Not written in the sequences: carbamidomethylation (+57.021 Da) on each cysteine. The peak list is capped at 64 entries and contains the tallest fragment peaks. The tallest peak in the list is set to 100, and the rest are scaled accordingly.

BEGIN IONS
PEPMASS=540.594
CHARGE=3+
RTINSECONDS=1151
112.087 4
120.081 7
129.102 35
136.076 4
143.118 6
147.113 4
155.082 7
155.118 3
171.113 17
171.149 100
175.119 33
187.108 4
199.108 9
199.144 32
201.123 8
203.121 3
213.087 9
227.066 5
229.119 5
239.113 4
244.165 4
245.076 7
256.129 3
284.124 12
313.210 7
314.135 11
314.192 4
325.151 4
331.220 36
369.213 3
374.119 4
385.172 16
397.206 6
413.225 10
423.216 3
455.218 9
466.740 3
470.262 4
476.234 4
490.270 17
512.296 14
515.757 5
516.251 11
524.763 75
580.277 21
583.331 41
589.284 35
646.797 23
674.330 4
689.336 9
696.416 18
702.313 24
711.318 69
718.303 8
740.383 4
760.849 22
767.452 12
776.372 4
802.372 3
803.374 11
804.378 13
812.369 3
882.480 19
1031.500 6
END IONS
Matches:
1) VVEDEPGTSPYDRR, probability 0.99
Matched intensity: 64%; Bonds covered: 8 of 13; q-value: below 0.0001; Protein match: ATPase (MXAN_3976, Q1D5B7); Position in protein: 336-349; Species: Myxococcus xanthus; Neutral mass: 1618.760 Da
Peak labels: R-NH3 immonium 112.087; Y immonium 136.076; internal-PG 155.082; a2 171.149; y1 175.119; b2 199.144; internal-VE-CO 201.123; internal-ED-H2O 227.066; internal-VE 229.119; internal-ED 245.076; internal-PGT 256.129; internal-EPG 284.124; y2-H2O 313.210; y2-NH3 314.192; y2 331.220; internal-EDE 374.119; internal-EPGT 385.172; y8²⁺ 476.234; y9-H2O²⁺ 515.757; y9-NH3²⁺ 516.251; y9²⁺ 524.763; y10-H2O²⁺ 580.277; y10²⁺ 589.284; y11²⁺ 646.797; y5-NH3 689.336; y12-H2O²⁺ 702.313; y12²⁺ 711.318; y13²⁺ 760.849; y6-NH3 776.372

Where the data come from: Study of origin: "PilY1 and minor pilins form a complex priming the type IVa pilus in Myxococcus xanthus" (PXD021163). Species sampled: Myxococcus xanthus DK 1622. Sample conditions: strain: DK1622 derivative. The proteins had been digested by trypsin. Mass spectrometer used: Q Exactive.